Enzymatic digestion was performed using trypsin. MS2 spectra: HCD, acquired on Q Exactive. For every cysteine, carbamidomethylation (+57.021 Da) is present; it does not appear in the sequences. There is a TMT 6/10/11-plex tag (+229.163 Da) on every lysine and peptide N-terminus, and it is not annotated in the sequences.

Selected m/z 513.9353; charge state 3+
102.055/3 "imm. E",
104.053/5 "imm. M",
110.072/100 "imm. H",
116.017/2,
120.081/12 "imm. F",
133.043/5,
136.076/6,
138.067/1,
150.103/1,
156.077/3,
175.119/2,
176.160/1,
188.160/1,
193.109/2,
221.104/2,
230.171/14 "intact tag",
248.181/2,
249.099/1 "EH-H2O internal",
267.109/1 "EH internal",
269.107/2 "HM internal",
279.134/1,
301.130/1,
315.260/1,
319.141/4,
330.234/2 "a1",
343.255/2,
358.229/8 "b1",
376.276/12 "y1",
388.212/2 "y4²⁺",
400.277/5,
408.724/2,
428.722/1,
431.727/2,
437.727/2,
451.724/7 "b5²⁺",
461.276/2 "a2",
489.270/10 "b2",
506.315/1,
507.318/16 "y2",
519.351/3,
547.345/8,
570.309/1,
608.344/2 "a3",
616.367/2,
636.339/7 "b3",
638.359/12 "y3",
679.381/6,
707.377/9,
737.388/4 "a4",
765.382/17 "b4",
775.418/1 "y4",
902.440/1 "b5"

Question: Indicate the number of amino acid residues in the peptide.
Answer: It contains 8 residues.

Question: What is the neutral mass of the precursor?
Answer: 1538.784 Da, where the mass equals 3 times (m/z − 1.00728).

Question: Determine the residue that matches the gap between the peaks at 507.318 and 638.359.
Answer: Difference 131.041, in line with methionine (M) (residue mass 131.040).

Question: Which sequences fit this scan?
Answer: QMFEHMMK
Match confidence: confident, 99%
Not ruled out: none

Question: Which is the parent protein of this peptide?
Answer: protein disulfide-isomerase (TMX3, I3JGI3), residues 138 to 145.

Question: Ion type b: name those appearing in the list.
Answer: b1, b2, b3, b4 and b5.

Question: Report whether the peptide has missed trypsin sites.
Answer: No missed sites.

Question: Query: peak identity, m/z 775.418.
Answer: It is y4 at m/z 775.418: the last 4 residues (HMMK), charge 1+.